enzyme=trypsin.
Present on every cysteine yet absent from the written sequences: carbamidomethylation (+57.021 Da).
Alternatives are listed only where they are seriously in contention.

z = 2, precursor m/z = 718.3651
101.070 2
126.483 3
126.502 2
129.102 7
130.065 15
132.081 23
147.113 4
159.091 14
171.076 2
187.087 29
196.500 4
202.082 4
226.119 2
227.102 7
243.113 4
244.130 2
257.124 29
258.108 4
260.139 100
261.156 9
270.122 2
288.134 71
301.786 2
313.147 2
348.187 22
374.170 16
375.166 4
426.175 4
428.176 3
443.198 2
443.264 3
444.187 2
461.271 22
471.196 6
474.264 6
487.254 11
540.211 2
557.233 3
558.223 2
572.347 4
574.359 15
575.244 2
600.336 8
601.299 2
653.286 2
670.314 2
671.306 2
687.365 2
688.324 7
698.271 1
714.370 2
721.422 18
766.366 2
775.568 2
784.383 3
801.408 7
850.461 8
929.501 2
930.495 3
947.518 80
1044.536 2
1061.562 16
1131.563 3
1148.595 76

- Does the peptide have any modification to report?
  Nope.

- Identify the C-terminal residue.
  The residue is lysine (K).

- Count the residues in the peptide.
  The peptide is 12 residues long.

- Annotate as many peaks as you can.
  y1-H2O 129.10, y1 147.11, imm W 159.09, int SN 202.08, int PE 227.10, y2-NH3 244.13, a2 260.14, y2 261.16, b2-H2O 270.12, b2 288.13, y3 348.19, int PEF 374.17, b3 375.17, int SNPE 428.18, y4-H2O 443.26, y4 461.27, b4-H2O 471.20, y8^2 474.26, int PEFL 487.25, y5 574.36, int PEFLL 600.34, b6-NH3 698.27, y6 721.42, y7 850.46, y8-H2O 929.50, y8-NH3 930.50, y8 947.52, y9-NH3 1044.54, y9 1061.56, y10-NH3 1131.56, y10 1148.60

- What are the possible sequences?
  #1 TWSNPEFLLSNK, high

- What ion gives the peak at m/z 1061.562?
  That peak, m/z 1061.562, is y9: the last 9 residues (NPEFLLSNK), charge 1+.